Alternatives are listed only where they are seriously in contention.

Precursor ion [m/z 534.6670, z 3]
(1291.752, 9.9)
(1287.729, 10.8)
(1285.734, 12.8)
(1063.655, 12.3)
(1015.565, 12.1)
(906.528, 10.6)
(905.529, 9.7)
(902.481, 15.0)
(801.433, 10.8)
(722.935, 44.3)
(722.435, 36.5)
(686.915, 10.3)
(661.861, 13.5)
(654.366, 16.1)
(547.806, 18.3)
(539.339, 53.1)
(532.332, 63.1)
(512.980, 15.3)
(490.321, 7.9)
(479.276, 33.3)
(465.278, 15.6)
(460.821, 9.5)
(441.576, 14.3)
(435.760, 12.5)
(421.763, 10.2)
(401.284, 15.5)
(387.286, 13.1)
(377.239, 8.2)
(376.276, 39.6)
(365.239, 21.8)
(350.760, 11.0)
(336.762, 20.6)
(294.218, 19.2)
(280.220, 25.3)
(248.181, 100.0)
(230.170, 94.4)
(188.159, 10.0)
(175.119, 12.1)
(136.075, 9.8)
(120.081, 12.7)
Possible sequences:
- (+229.16)-K(+229.16)LTFDYK(+229.16) | confident, 99%
Formula: C68[13C]12H127N12[15N]3O18 | Calculated monoisotopic mass: 1600.9797 Da | Explained intensity: 43% | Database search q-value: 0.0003 | Protein: Serine/threonine-protein phosphatase 2A activator (Ptpa, A0ABK0L0P6) | Neutral mass: 1600.979 Da | Residues the ladder does not order: none
Peak annotations:
tag ion 230.170
b5^2 532.332
y2 539.339
y1 376.276
b1^2 294.218
y3 654.366
b3^2 401.284
y5 902.481
imm F 120.081
b5 1063.655
y6 1015.565
b2^2 350.760
y4 801.433
imm Y 136.075

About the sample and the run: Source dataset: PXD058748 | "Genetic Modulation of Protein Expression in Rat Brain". This one is from Rattus norvegicus. Recorded for this sample: material: whole brain. Cleaved with trypsin. Instrument and fragmentation method: Orbitrap Fusion, HCD.